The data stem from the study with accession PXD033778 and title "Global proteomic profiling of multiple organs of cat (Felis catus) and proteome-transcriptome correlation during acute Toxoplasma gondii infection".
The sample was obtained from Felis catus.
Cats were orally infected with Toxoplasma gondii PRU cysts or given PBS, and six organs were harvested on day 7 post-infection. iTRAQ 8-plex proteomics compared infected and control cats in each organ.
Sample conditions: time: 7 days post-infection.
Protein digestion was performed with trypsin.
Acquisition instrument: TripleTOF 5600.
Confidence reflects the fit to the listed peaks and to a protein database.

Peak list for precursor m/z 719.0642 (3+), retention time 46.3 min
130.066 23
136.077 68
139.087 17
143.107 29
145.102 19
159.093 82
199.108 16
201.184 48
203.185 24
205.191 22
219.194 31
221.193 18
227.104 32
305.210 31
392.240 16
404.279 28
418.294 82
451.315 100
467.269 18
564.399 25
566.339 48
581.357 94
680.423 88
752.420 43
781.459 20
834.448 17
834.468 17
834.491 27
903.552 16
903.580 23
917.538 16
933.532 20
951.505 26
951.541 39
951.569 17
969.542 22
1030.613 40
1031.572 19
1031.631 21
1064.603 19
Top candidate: (itraq8)-LYVTTSLYSAWDK(itraq8)
Conf.: 99%
Modified residues: an iTRAQ 8-plex tag on the N-terminus and an iTRAQ 8-plex tag on K13; Calculated monoisotopic mass: 2154.1822 Da; Explained intensity: 51%; Organism: Felis catus
Fragment ions:
- 451.315: y1+ +K(itraq8)
- 566.339: y2+ +D
- 752.420: y3+ +W
- 418.294: b1+ +(itraq8)-L
- 581.357: b2+ +Y
- 680.423: b3+ +V
- 969.542: b6+ +TTS
- 951.541: b6-H2O+
- 136.077: Imm-Y
- 159.093: Imm-W
- 305.210: cleaved tag